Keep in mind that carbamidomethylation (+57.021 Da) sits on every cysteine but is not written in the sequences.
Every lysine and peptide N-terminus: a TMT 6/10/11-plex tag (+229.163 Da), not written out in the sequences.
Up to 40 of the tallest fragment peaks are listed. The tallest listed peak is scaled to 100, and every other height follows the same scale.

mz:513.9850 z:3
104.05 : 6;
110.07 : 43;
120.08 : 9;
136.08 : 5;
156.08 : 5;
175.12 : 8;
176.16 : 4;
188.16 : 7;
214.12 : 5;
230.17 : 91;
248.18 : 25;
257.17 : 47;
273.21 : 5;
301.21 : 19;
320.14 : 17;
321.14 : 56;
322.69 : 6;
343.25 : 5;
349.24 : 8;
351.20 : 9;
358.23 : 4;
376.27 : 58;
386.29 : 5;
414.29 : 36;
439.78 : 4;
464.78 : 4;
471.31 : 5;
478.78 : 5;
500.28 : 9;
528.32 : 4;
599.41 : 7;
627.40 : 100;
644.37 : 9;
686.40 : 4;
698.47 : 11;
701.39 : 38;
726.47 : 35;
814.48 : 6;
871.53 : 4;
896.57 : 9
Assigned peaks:
376.27,y1 +K
257.17,y2^2+ +H
644.37,y3 +M
322.69,y3^2+
701.39,y4 +G
351.20,y4^2+
814.48,y5 +I
301.21,b1 +A
414.29,b2 +I
627.40,b4 +VN
726.47,b5 +V
896.57,b7 +IG
273.21,a1
386.29,a2
599.41,a4
698.47,a5
214.12,internal VN
104.05,immonium M
110.07,immonium H
230.17,cleaved tag
Peptide: AIVNVIGMHK
Estimated confidence: secure
Other possibilities: n/a
Calculated mass: 1538.9372 Da; Precursor error: -2.6 ppm; Bond coverage: 8 of 9; From protein: Splicing factor 3B subunit 1 (Sf3b1, Q99NB9); Stretches of unproven order: V3-N4

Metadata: The sample was taken from Mus musculus. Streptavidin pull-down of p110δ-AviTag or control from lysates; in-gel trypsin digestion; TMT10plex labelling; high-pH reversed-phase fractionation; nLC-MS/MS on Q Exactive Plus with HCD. Experimental condition: material: CD4+ T cell blasts; extract: streptavidin affinity purification; mixed: p110δ-AviTag vs control pull-down, unstimulated vs TCR-stimulated. Enzyme used for proteolysis: trypsin. Spectra were recorded on Q Exactive Plus using HCD fragmentation.